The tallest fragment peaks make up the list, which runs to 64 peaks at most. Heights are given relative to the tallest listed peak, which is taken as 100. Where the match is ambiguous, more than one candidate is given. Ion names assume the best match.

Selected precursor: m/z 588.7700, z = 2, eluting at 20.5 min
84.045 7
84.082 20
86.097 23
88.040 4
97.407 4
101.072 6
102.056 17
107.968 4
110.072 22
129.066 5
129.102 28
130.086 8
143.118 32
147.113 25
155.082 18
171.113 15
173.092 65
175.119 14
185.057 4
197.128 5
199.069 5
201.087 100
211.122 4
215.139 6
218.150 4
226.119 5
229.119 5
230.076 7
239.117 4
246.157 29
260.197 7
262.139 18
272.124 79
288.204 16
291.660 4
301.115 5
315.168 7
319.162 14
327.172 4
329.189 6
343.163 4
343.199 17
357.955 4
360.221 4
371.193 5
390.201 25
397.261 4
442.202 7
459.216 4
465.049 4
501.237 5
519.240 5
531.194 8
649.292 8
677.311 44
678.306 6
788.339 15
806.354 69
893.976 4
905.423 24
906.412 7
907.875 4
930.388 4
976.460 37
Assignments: 147.11 y1 +K, 262.14 y2 +D, 319.16 y3 +G, 390.20 y4 +A, 519.24 y5 +Q(deam), 677.31 y7 +SA, 806.35 y8 +E, 905.42 y9 +V, 976.46 y10 +A, 201.09 b2 +AE, 272.12 b3 +A, 371.19 b4 +V, 129.10 y1-H2O, 130.09 y1-NH3, 788.34 y8-H2O, 173.09 a2, 343.20 a4, 101.07 internal AG-CO, 129.07 internal AG, 143.12 internal AV-CO, 171.11 internal AV, 229.12 internal VE, 84.05 imm. E-H2O, 84.08 imm. K-NH3, 88.04 imm. D, 102.06 imm. E
Best match: AEAVESAQ(deam)AGDK 0.99
PTMs: deamidation on Q8; Formula: C47H77N13O22; Error: -4.4 ppm; Share of listed intensity explained: 71%; Bond coverage: 9 of 11; From protein: DNA replication licensing factor MCM6 (MCM6, Q14566); Protein positions: 230-241; Taxon: Homo sapiens

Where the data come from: organism=Homo sapiens. Recorded for this sample: material: cord blood-derived erythroid cells; method: label-free, Q Exactive. Proteins were proteolysed with trypsin. MS2 fragmentation method: HCD.